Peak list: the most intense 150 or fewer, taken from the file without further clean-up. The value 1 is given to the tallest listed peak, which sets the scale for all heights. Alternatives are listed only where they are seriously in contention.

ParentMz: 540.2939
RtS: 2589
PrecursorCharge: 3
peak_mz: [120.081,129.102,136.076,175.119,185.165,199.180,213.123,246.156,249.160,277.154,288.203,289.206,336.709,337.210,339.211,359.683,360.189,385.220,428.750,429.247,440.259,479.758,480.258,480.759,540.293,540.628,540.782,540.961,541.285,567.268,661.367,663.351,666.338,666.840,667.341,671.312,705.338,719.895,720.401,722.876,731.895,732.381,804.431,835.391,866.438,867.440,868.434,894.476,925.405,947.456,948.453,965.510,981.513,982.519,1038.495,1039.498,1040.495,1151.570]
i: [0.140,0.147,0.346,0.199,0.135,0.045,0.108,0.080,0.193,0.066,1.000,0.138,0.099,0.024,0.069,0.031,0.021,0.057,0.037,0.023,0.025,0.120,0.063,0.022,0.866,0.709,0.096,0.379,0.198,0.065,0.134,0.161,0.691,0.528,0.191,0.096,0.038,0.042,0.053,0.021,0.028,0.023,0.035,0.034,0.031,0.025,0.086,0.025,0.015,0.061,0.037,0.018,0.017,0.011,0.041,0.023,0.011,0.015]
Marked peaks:
175.12 → y1 +R
288.20 → y2 +L
336.71 → y5^2 +RID
479.76 → y8^2 +NGD
277.15 → b2 +YI
661.37 → b5 +IRD
947.46 → b8 +NGD
666.34 → b11^2 +RID
722.88 → b12^2 +L
385.22 → y3-H2O
663.35 → y11-NH3^2
719.90 → y12-NH3^2
249.16 → a2
540.29 → precursor^3
136.08 → imm. Y
289.21 → y2 13C
337.21 → y5^2 13C
480.26 → y8^2 13C
480.76 → y8^2 13C2
540.63 → precursor^3 13C
540.96 → precursor^3 13C2
666.84 → b11^2 13C
667.34 → b11^2 13C2
720.40 → y12-NH3^2 13C
948.45 → b8 13C
Putative peptide: YIIRDNGDRIDLR, fairly confident, 90%
Precursor error: +0.7 ppm
Explained intensity: 78%
Bond coverage: 5 of 12
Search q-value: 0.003
Taxon: Mus musculus
Stretches of unproven order: Y1-I2, I3-D5, N6-D8, R9-D11

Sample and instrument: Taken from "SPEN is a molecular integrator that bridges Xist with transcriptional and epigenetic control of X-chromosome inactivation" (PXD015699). Derived from Mus musculus. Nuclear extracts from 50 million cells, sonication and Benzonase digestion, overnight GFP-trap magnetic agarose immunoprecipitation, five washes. Recorded for this sample: material: nuclear extract; extract: GFP-trap immunoprecipitate. The digesting enzyme was trypsin. The instrument was Q Exactive HF-X, and the fragmentation method was HCD.